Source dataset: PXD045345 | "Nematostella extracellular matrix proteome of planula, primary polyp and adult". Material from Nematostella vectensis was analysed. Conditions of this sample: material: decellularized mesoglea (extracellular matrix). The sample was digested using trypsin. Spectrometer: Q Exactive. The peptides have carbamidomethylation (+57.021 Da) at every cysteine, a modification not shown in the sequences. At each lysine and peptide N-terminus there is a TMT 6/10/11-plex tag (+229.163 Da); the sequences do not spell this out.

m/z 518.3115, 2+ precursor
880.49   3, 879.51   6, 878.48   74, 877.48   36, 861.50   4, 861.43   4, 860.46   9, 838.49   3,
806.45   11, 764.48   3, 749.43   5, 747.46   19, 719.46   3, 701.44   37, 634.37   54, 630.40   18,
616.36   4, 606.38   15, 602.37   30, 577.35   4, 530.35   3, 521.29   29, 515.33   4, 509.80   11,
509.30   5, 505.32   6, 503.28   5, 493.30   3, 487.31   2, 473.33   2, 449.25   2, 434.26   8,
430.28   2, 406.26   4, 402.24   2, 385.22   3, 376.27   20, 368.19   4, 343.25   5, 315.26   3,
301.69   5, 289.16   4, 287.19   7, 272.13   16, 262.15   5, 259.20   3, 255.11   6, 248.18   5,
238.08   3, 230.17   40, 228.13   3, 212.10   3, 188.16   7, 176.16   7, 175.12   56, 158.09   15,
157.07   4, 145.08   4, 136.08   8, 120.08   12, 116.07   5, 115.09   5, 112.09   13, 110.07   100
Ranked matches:
- GFSLLNR, 99%
PTMs: only the fixed ones; Molecular formula: C44[13C]4H79N12[15N]O12; Calculated mass: 1034.6076 Da; Precursor error: +0.8 ppm; Backbone bonds with an ion: 6 of 6; Species: Nematostella vectensis; Neutral mass: 1034.608 Da
Assignments: 112.09 is R-NH3 immonium; 120.08 is F immonium; 158.09 is y1-NH3; 175.12 is y1; 230.17 is whole tag; 259.20 is a1; 272.13 is y2-NH3; 287.19 is b1; 289.16 is y2; 385.22 is y3-NH3; 402.24 is y3; 406.26 is a2; 434.26 is b2; 493.30 is a3; 503.28 is b3-H2O; 509.30 is prec-H2O^2; 509.80 is prec-NH3^2; 515.33 is y4; 521.29 is b3; 606.38 is a4; 616.36 is b4-H2O; 634.37 is b4; 719.46 is a5; 747.46 is b5; 749.43 is y6; 861.50 is b6